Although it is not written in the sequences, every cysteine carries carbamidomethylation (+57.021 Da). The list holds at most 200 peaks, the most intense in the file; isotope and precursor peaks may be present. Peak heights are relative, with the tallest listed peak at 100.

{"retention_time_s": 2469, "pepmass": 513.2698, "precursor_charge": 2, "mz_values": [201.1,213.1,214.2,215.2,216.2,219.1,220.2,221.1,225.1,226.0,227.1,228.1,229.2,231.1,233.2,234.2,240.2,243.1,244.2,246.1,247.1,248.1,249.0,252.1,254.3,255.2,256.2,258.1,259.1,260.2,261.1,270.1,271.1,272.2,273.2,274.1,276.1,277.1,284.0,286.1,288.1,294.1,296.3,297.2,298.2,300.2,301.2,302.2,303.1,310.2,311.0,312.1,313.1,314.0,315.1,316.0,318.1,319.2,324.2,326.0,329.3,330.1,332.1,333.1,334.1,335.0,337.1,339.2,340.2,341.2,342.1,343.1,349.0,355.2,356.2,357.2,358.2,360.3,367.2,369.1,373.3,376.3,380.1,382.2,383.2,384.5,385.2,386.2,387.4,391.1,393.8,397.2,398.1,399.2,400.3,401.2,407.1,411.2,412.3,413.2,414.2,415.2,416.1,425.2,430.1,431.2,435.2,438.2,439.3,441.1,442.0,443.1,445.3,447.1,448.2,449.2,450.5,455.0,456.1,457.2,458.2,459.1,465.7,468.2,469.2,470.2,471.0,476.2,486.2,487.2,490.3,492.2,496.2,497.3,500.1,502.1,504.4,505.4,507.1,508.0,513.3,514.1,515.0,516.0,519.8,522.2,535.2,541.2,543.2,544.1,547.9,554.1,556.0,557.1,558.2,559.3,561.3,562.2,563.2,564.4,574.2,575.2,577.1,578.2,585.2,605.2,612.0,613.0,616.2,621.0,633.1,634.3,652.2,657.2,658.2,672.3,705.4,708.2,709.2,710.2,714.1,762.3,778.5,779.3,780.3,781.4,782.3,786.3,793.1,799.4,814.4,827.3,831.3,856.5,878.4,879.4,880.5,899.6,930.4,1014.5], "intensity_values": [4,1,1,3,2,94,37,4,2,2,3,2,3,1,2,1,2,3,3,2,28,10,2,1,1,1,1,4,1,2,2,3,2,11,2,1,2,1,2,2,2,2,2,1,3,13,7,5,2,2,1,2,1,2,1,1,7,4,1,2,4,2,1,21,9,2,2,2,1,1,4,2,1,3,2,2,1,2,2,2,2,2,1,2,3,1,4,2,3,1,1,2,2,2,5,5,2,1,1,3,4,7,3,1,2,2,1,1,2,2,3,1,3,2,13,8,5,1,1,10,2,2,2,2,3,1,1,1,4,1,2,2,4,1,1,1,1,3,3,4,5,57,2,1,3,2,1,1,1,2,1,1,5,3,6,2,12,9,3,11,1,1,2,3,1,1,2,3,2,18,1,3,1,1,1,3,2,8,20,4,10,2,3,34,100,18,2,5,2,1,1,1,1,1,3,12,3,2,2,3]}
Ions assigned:
a2 219.1
b2 247.1
y5-H2O 2+ 272.2
y2 276.1
b3-H2O 300.2
b3 318.1
y3 333.1
y4 448.2
y5 561.3
y6 708.2
y7 779.3
y8 878.4
b8 879.4
b8 iso1 880.5
Peptide: FVAFLDGEK (near certain, 99%)
Modifications: none
Bonds covered: 8 of 8
Source protein: Uncharacterized protein YceG (yceG, O34809)
Location: 107-115
Taxon: Bacillus subtilis
Precursor neutral mass: 1024.525 Da

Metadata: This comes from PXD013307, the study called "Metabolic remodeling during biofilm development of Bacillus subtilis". The sample was taken from Bacillus subtilis subsp. subtilis NCIB 3610 = ATCC 6051 = DSM 10. Sample details: strain: NCIB 3610; material: pellicle biofilm cells; time: 32 h. Enzyme used for proteolysis: trypsin. Dissociation method: HCD. Expect fragment mass errors of up to 0.5 m/z.